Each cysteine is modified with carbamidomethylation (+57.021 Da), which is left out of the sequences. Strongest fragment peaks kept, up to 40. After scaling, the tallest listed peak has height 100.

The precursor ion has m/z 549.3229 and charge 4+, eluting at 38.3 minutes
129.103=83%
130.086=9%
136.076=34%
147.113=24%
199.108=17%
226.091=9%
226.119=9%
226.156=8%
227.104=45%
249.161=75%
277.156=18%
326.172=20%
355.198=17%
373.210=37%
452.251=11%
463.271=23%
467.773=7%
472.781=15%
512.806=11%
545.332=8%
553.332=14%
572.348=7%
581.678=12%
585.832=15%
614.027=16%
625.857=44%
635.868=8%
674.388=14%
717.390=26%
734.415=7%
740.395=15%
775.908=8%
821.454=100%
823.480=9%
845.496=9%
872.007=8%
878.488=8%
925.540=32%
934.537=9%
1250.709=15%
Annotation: y1 +K = 147.113, y3 +PE = 373.210, y8 = 925.540, y8^2 = 463.271, y9^2 +V = 512.806, y11 +PE = 1250.709, y11^2 = 625.857, y15^2 = 823.480, y16^2 +P = 872.007, y16^3 = 581.678, y17^3 +P = 614.027, b2 +KP = 226.156, b3 +E = 355.198, b4 +P = 452.251, b7 +PPA = 717.390, b8 +K = 845.496, b9^2 +V = 472.781, b11^2 +PE = 585.832, y1-H2O = 129.103, y1-NH3 = 130.086, y5-H2O = 553.332, internal PE-CO = 199.108, internal PE = 227.104, internal VPE = 326.172
Ranked matches:
- KPEPPPAKVPEVPEKVVPEK 0.99
PTMs: none; Formula: C102H168N24O29; Monoisotopic mass: 2193.2409 Da; Precursor mass error: +9.8 ppm; Bond coverage: 11 of 19; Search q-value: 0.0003; Source protein: Titin (TTN, A0ABM5EUM0); Residues the ladder does not order: K1-P2, P6-A7, P10-E11, P13-V17, P18-E19

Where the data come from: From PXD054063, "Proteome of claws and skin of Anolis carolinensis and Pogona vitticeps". Species listed for the study: Anolis carolinensis and Pogona vitticeps. The sample: material: back skin. Enzyme: trypsin. Instrument: Orbitrap Exploris 480, HCD.